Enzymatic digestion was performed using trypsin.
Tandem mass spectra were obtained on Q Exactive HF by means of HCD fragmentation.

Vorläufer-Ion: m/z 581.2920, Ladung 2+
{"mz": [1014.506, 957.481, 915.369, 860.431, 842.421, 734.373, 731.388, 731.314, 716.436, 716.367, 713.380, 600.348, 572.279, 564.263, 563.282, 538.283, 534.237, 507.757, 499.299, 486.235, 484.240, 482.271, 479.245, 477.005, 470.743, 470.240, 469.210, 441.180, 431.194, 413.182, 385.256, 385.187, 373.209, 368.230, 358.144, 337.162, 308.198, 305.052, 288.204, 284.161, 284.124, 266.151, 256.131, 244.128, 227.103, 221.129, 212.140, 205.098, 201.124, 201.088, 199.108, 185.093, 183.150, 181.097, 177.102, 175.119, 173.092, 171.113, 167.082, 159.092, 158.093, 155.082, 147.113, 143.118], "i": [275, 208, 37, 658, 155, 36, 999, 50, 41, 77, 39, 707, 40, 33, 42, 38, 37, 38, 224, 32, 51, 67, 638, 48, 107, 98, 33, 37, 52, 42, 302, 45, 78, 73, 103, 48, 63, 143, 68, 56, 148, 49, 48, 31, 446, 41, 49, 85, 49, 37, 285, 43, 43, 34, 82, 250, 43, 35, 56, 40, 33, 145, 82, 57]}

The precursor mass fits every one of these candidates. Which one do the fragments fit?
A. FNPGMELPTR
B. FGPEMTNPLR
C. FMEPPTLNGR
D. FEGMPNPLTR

(B)

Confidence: 99%
Assignments: 155.082 int. GP, 158.093 y1-NH3, 175.119 y1, 177.102 a2, 199.108 int. PE-CO, 205.098 b2, 227.103 int. PE, 284.124 int. GPE, 288.204 y2, 358.144 int. PEM, 368.230 y3-NH3, 385.256 y3, 413.182 b4-H2O, 431.194 b4, 470.240 y8-H2O^2, 470.743 y8-H2O^2+i, 479.245 y8^2, 482.271 y4-NH3, 499.299 y4, 507.757 y9^2, 600.348 y5, 713.380 y6-H2O, 731.388 y6, 842.421 y7-H2O, 860.431 y7, 957.481 y8, 1014.506 y9